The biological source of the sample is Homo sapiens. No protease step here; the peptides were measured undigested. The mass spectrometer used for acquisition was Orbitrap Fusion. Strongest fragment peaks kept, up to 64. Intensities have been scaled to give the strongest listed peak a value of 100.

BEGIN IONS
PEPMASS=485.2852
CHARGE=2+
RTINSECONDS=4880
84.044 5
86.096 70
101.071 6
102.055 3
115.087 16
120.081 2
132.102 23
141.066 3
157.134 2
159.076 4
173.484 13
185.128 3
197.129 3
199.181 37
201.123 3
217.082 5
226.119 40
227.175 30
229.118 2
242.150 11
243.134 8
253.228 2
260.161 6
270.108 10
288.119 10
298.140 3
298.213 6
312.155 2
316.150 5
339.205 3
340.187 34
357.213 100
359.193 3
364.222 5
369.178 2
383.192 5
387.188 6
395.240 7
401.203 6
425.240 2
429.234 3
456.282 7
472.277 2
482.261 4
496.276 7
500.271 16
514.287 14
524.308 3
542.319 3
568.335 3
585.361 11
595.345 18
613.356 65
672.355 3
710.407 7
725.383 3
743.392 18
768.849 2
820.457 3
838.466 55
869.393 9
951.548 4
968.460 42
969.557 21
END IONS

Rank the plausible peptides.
{"LLASEVPQL": "almost certain"}

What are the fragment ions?
imm(E-H2O) 84.044
imm(L/I) 86.096
imm(Q) 101.071
imm(E) 102.055
y1+ 132.102
int AS-H2O 141.066
int LA-CO 157.134
int AS 159.076
int LA 185.128
int VP 197.129
a2+ 199.181
int EV-CO 201.123
int SE 217.082
int PQ 226.119
b2+ 227.175
int EV 229.118
y2-H2O+ 242.150
y2-NH3+ 243.134
y2+ 260.161
int ASE-H2O 270.108
int ASE 288.119
int SEV-H2O 298.140
b3+ 298.213
int SEV 316.150
y3-H2O+ 339.205
y3-NH3+ 340.187
y3+ 357.213
int ASEV 387.188
int LASE 401.203
y4+ 456.282
b5-H2O+ 496.276
b5+ 514.287
a6+ 585.361
b6-H2O+ 595.345
b6+ 613.356
y6+ 672.355
b7+ 710.407
y7-H2O+ 725.383
y7+ 743.392
b8-H2O+ 820.457
b8+ 838.466
parent+ 969.557

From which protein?
Integrator complex assembly factor BRAT1 (BRAT1, Q6PJG6), residues 541 to 549.

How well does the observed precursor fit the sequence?
m/z (calc) = 485.2844; error = +1.6 ppm.

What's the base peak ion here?
Ion y3+ is the peak at m/z 357.213: the last 3 residues (PQL), charge 1+.

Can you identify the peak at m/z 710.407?
Peak m/z 710.407 -> b7+: the first 7 residues (LLASEVP), charge 1+.